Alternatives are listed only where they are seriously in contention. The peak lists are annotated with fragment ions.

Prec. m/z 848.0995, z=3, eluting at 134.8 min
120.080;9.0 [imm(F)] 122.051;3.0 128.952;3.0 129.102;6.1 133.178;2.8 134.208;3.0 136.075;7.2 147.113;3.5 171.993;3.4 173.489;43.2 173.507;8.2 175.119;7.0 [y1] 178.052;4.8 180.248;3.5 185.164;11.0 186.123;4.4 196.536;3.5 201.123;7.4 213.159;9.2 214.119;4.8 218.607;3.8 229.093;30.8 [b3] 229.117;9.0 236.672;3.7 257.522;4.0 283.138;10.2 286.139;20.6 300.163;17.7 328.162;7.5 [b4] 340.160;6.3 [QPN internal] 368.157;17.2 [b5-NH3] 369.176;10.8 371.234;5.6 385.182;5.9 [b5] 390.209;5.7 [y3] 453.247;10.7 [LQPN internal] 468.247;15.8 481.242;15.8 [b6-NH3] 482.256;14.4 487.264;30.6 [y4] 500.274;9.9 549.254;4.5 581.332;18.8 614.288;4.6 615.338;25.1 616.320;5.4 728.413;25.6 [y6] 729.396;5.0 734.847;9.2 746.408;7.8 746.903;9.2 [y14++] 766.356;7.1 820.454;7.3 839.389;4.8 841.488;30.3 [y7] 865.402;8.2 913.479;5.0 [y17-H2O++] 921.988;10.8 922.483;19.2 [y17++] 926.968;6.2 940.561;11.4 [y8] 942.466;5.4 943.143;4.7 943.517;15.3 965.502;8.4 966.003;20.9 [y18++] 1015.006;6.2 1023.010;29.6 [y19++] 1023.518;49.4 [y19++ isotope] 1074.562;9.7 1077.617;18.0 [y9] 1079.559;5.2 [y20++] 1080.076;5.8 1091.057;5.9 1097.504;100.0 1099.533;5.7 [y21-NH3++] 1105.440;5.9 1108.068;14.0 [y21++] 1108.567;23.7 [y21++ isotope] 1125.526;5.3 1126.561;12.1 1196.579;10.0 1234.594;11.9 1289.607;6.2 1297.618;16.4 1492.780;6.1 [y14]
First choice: GGNVGINSFGFGGSN[Deamidated]VHVILQPNTR - tentative, 50%; GGNVGIN[Deamidated]SFGFGGSNVHVILQPNTR - tentative, 40%
Source protein: Fatty acid synthase (Fasn, P19096); Taxon: Mus musculus; Precursor neutral mass: 2541.277 Da

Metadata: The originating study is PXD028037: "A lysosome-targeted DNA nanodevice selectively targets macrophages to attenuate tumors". Sample: Mus musculus. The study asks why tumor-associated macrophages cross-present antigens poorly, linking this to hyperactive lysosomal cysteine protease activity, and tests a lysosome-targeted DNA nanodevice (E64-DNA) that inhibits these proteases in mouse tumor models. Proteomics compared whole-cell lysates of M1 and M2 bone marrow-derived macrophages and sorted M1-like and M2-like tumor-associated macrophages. Proteolysis was carried out with trypsin. The instrument in this experiment was Orbitrap Fusion Lumos; ions were fragmented by HCD.